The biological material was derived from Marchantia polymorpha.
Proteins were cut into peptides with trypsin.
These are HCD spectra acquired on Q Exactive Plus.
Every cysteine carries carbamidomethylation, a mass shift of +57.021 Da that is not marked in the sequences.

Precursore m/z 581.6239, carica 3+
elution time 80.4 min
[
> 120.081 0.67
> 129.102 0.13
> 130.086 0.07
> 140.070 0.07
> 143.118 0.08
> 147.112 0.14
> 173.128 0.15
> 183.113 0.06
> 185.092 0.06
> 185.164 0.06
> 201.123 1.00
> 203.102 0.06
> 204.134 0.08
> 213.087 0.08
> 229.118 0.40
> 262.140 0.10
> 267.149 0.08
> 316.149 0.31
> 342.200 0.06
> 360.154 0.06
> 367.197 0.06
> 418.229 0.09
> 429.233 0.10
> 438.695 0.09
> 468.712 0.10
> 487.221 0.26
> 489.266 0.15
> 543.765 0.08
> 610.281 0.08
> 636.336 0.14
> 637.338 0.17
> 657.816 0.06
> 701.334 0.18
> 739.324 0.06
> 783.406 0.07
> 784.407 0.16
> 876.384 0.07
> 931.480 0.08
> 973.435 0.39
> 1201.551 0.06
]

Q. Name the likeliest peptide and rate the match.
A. {"DLISLDLPHEGGEYGK": 0.99}

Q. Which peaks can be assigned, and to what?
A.
mz,ion
129.10,y1-H2O
130.09,y1-NH3
147.11,y1
201.12,a2
204.13,y2
229.12,b2
316.15,internal SLD
342.20,b3
367.20,y3
429.23,b4
438.70,y8++
487.22,y9++
543.77,y10++
610.28,y6
657.82,y12++
701.33,y13++
739.32,y7
876.38,y8
973.44,y9
1201.55,y11
Likely also present: ETFFFAGVDK (2+), giving y2 262.14, y4 418.23, y5 489.27, y6 636.34, y7 783.41